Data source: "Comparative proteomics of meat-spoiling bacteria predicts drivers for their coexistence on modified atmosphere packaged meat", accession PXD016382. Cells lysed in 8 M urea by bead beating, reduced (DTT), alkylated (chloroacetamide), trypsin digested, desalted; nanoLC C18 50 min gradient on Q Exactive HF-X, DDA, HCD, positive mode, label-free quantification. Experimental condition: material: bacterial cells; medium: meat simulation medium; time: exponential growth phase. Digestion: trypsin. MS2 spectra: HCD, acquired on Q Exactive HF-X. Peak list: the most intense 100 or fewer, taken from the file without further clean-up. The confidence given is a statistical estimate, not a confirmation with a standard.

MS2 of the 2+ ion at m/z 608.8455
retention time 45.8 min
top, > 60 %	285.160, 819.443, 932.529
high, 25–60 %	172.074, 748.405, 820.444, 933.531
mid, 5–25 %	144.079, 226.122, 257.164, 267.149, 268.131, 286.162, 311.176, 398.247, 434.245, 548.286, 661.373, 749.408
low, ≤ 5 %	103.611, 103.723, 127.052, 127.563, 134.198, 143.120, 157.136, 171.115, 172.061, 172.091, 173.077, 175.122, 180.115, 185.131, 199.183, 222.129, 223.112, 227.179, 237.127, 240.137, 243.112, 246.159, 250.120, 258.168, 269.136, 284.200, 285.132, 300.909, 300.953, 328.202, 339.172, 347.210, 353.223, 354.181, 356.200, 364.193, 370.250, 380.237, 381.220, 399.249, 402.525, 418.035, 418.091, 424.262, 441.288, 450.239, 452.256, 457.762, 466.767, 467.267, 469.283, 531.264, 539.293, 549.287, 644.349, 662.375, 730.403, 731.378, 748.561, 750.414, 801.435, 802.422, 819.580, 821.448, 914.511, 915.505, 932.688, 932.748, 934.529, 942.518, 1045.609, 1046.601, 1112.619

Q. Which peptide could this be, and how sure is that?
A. NGLLASLNSTAR
Match probability: 99%
Runners-up: none

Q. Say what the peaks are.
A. y1 (175.122); y2 (246.159); y3 (347.210); y4 (434.245); y5 (548.286); y6 (661.373); y7 (748.405); y8 (819.443); y9 (932.529); y9²⁺ (466.767); y10 (1045.609); b2 (172.074); b3 (285.160); b4 (398.247); b5 (469.283); y5-NH3 (531.264); y6-NH3 (644.349); y7-NH3 (731.378); y8-H2O (801.435); y8-NH3 (802.422); y9-H2O (914.511); y9-NH3 (915.505); y9-H2O²⁺ (457.762); b3-H2O (267.149); b3-NH3 (268.131); b4-H2O (380.237); b4-NH3 (381.220); b5-NH3 (452.256); b6-NH3 (539.293); a2 (144.079); a3 (257.164); a4 (370.250); a5 (441.288); int. GL-CO (143.120); int. LA-CO (157.136); int. GL (171.115); int. LA (185.131); int. LL-CO (199.183); int. LL (227.179); int. GLL (284.200); b2 M+1 (173.077); a3 M+1 (258.168); b3-NH3 M+1 (269.136); b3 M+1 (286.162); b4 M+1 (399.249); y9²⁺ M+1 (467.267); y5 M+1 (549.287); y6 M+1 (662.375); y7 M+1 (749.408); y7 M+2 (750.414); y8 M+1 (820.444); y8 M+2 (821.448); y9 M+1 (933.531); y9 M+2 (934.529)

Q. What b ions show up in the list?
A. b2, b3, b4 and b5.

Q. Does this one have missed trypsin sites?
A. Count: 0.

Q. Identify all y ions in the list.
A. y1, y2, y3, y4, y5, y6, y7, y8, y9 and y10.